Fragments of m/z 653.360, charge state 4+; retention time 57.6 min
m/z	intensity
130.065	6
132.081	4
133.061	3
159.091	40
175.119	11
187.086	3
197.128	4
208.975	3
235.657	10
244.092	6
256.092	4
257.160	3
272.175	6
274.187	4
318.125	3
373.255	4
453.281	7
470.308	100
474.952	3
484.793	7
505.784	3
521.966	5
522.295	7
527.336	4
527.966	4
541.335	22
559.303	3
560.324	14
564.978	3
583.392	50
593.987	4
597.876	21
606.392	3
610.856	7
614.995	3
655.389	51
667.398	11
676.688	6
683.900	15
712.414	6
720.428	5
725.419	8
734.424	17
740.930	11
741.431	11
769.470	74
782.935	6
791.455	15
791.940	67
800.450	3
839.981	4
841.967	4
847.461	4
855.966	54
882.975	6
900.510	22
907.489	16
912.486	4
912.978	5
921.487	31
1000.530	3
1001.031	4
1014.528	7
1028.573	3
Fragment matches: W immonium (159.09) | y1 (175.12) | PV internal (197.13) | y4²⁺ (235.66) | DQ internal (244.09) | y2-NH3 (257.16) | y2 (274.19) | MW internal (318.13) | y3 (373.26) | y4-NH3 (453.28) | y4 (470.31) | b8²⁺ (484.79) | b9²⁺ (541.34) | y5 (583.39) | b10²⁺ (597.88) | b11²⁺ (655.39) | b17³⁺ (676.69) | b12²⁺ (683.90) | b13-H2O²⁺ (725.42) | b13²⁺ (734.42) | y6 (769.47) | b14-H2O²⁺ (782.94) | b14²⁺ (791.94) | b15-NH3²⁺ (847.46) | b15²⁺ (855.97) | y7 (900.51) | b16-H2O²⁺ (912.49) | b16-NH3²⁺ (912.98) | b16²⁺ (921.49) | b17²⁺ (1014.53) | y8 (1028.57)
First choice: RAIRTLWAILDGTDQMWLPVVR (90%)
Modifications: none | Chemical formula: C119H192N34O30S | Theoretical neutral mass: 2609.4264 Da | Matched intensity: 78% | Cleavages seen: 14 of 21 | Protein: Phosphoglycerate mutase 2 (PGAM2, P15259) | Protein positions: 62-83 | Neutral mass: 2609.411 Da

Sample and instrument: The sample was sourced from Homo sapiens. Digestion was done with trypsin. Acquired with HCD fragmentation.